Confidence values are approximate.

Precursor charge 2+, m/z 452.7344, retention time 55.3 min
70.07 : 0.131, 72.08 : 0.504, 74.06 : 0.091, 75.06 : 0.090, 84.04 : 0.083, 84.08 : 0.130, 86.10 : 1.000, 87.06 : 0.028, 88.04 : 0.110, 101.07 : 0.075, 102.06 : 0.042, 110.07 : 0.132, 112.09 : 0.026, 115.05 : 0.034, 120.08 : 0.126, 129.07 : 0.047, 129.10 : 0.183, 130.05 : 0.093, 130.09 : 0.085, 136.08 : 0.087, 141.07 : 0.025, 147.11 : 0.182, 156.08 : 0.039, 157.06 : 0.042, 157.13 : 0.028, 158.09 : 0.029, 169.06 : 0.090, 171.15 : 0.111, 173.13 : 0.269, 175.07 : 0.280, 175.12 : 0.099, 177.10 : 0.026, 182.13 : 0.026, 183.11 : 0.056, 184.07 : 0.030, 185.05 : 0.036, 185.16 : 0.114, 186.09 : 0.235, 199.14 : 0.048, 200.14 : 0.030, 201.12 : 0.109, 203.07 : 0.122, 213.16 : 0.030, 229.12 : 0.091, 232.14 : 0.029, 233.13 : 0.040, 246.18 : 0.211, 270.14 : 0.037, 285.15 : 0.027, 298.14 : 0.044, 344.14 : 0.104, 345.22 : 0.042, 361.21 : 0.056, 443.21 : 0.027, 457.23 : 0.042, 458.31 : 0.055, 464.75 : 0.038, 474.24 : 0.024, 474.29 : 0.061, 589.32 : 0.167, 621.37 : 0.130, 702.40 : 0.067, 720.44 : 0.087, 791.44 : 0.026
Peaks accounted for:
m/z 147.11: y1 +K
m/z 246.18: y2 +V
m/z 361.21: y3 +D
m/z 474.29: y4 +I
m/z 589.32: y5 +D
m/z 702.40: y6 +L
m/z 203.07: b2 +DS
m/z 129.10: y1-H2O
m/z 130.09: y1-NH3
m/z 185.05: b2-H2O
m/z 298.14: b3-H2O
m/z 88.04: a1
m/z 175.07: a2
m/z 173.13: internal-SL-CO
m/z 183.11: internal-SL-H2O
m/z 201.12: internal-SL
m/z 229.12: internal-LD
m/z 344.14: internal-DID
m/z 443.21: internal-DIDV
m/z 457.23: internal-LDID
m/z 72.08: immonium V
m/z 84.08: immonium K-NH3
m/z 86.10: immonium L/I
Possible identities:
1. DSLDIDVK, probability 99%
Calculated monoisotopic mass: 903.4549 Da | Error: -0.8 ppm | Explained intensity: 60% | Bond coverage: 6 of 7 | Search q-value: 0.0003 | Protein match: Endophilin-A2 (SH3GL1, A0A671USM1) | Residues: 126-133 | Protein's organism: Sparus aurata | Observed mass: 903.454 Da | Order taken from the database: D1-S2
Apparently also in the isolation window: GQVYILGR, charge 2, m/z 453.26; its peaks: y1 175.12, b2 186.09, y2 232.14, b3 285.15, y3 345.22, y4 458.31, y5 621.37, y6 720.44

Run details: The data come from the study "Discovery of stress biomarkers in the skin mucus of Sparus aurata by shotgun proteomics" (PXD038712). The sample was sourced from Sparus aurata. Recorded for this sample: material: skin mucus; treatment: hypoxia. The proteins underwent trypsin digestion. The measurements were made on Q Exactive.